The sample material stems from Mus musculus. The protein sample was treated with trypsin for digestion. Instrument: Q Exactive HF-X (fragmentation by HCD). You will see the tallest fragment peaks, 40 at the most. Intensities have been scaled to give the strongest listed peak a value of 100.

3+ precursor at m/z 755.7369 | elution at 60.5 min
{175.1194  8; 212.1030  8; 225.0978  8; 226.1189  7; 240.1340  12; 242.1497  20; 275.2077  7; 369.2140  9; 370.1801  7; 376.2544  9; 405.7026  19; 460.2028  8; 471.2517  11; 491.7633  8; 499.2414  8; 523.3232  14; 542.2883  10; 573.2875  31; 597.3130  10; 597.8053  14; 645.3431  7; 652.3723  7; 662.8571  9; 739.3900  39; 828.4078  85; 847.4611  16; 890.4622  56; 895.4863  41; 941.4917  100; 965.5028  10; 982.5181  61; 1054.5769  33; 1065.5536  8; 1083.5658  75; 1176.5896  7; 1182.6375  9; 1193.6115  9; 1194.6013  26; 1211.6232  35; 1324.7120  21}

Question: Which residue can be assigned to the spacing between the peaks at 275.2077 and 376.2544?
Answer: That is a gap of 101.0467, so it matches threonine (T) (residue mass 101.0477).

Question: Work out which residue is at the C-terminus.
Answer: K = lysine.

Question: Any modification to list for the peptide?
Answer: No.

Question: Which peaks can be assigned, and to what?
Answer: [(240.13, "b2-H2O"), (242.15, "int LQ"), (275.21, "y2"), (369.21, "int LPSA"), (370.18, "b7-H2O 2+"), (376.25, "y3"), (405.70, "b8-H2O 2+"), (460.20, "b4"), (471.25, "b9 2+"), (491.76, "y9 2+"), (523.32, "y4"), (542.29, "y10 2+"), (573.29, "b5"), (597.31, "y11-H2O 2+"), (597.81, "y11-NH3 2+"), (662.86, "y12 2+"), (739.39, "y6"), (828.41, "b8"), (895.49, "y8"), (941.49, "b9"), (982.52, "y9"), (1054.58, "b10"), (1065.55, "y10-H2O"), (1083.57, "y10"), (1182.64, "b11"), (1193.61, "y11-H2O"), (1194.60, "y11-NH3"), (1211.62, "y11"), (1324.71, "y12")]

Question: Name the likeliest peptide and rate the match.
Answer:
1. KESDLPSAILQTSGVSEFTKK: firm, 99%

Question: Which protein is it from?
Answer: Cell division cycle 5-like protein (Cdc5l, Q6A068), residues 271 to 291; it is shared, with other genes numbering 1.